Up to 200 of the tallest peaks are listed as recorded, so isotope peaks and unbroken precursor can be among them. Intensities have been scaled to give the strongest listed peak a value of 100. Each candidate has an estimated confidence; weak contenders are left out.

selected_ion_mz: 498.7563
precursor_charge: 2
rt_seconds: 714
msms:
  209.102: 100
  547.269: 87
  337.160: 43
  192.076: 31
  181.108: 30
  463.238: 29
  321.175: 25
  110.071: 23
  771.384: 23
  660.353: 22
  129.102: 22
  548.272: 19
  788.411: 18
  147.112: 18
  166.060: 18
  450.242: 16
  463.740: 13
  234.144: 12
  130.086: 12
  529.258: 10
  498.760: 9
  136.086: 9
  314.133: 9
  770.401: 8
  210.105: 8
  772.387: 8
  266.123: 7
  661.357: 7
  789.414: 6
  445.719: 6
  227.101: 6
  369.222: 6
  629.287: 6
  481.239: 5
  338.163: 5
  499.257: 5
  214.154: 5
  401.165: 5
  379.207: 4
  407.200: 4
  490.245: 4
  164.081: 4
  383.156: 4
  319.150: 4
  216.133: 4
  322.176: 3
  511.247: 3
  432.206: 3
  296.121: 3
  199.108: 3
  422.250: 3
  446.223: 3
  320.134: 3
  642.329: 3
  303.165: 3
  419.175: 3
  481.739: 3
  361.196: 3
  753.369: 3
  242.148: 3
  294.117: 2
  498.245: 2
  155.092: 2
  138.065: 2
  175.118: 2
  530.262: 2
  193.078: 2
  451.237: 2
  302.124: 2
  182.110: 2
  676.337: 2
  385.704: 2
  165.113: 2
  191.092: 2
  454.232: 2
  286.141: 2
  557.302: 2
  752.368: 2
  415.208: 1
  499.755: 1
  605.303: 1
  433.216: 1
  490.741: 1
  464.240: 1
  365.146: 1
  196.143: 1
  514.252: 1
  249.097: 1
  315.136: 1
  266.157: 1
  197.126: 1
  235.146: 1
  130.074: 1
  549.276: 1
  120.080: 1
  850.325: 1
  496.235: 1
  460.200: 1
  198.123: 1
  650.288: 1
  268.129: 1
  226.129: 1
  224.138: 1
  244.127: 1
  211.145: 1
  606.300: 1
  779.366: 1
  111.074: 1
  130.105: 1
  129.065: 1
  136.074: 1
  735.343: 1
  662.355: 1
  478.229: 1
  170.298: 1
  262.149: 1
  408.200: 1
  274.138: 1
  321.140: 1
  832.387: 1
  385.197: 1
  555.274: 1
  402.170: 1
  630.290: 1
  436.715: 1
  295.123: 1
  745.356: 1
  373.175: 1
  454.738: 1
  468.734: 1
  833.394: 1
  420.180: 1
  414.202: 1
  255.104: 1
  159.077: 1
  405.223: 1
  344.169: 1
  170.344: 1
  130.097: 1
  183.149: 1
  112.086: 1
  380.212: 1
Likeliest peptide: AHQIPESSK (prob. 99%)
Modifications: none
Elemental formula: C42H69N13O15
Precursor mass error: -5.6 ppm
Explained intensity: 79%
Bonds covered: 7 of 8
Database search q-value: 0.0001
Measured neutral mass: 995.498 Da
Residues the ladder does not order: P5-E6
Identified fragments:
- 147.112: y1
- 234.144: y2
- 321.175: y3
- 547.269: y5
- 274.138: y5^2
- 660.353: y6
- 788.411: y7
- 463.238: y8^2
- 209.102: b2
- 337.160: b3
- 450.242: b4
- 676.337: b6
- 129.102: y1-18
- 130.086: y1-17
- 216.133: y2-18
- 303.165: y3-18
- 432.206: y4-18
- 529.258: y5-18
- 770.401: y7-18
- 771.384: y7-17
- 385.704: y7-18^2
- 454.232: y8-18^2
- 191.092: b2-18
- 319.150: b3-18
- 320.134: b3-17
- 433.216: b4-17
- 745.356: b7-18
- 832.387: b8-18
- 181.108: a2
- 422.250: a4
- 490.245: precursor-17^2
- 498.760: precursor^2
- 183.149: internal IP-28
- 199.108: internal PE-28
- 211.145: internal IP
- 214.154: internal QI-28
- 227.101: internal PE
- 242.148: internal QI
- 266.123: internal HQ
- 296.121: internal PES-18
- 314.133: internal PES
- 379.207: internal HQI
- 401.165: internal PESS
- 110.071: imm(H)
- 111.074: imm(H)+i
- 182.110: a2+i
- 210.105: b2+i
- 235.146: y2+i
- 315.136: internal PES+i
- 321.140: b3-17+i
- 322.176: y3+i
- 338.163: b3+i
- 380.212: internal HQI+i
- 402.170: internal PESS+i
- 454.738: y8-18^2+i
- 463.740: y8^2+i
- 464.240: y8^2+2i
- 499.257: precursor^2+i
- 499.755: precursor^2+2i
- 530.262: y5-18+i
- 548.272: y5+i
- 549.276: y5+2i
- 661.357: y6+i
- 662.355: y6+2i
- 772.387: y7-17+i
- 789.414: y7+i
- 833.394: b8-18+i

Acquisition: Proteins were digested with trypsin. The peptide ions were fragmented by HCD; the mass spectrometer was Orbitrap Exploris 480.